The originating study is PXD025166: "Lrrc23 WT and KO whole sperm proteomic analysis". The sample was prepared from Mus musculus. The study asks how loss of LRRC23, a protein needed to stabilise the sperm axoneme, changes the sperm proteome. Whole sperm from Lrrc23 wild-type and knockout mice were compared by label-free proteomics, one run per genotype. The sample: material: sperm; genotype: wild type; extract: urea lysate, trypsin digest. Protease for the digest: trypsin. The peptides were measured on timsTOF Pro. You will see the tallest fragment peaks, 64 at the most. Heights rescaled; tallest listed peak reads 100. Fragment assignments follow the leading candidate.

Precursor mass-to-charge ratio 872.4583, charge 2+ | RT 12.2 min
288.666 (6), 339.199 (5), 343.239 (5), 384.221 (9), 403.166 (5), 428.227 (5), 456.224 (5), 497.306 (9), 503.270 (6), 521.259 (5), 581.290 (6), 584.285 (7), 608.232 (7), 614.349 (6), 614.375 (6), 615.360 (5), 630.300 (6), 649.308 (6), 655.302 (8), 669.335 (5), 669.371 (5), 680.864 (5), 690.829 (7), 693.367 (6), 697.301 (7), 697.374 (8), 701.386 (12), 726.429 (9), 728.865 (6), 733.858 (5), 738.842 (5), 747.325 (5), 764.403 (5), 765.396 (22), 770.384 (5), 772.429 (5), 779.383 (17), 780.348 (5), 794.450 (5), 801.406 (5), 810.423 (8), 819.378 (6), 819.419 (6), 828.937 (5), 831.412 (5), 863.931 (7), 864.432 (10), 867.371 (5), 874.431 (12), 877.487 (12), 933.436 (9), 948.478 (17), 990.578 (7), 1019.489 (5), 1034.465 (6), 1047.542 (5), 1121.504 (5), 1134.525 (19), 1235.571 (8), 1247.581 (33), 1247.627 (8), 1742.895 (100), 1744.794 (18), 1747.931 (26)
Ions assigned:
- y7, 701.386
- y8, 772.429
- y10, 1019.489
- y11, 1134.525
- y12, 1247.627
- b4, 384.221
- b5, 497.306
- b8-H2O, 794.450
- precursor-NH3^2, 863.931
- precursor-NH3^2 13C, 864.432
Peptide: ALQALIDSC(+57.02)ASPASLAR, probability 90%
Mods: carbamidomethylation on C9
Precursor error: +2.0 ppm
Bond coverage: 6 of 16
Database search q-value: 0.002
Specificity: one end was not made by the enzyme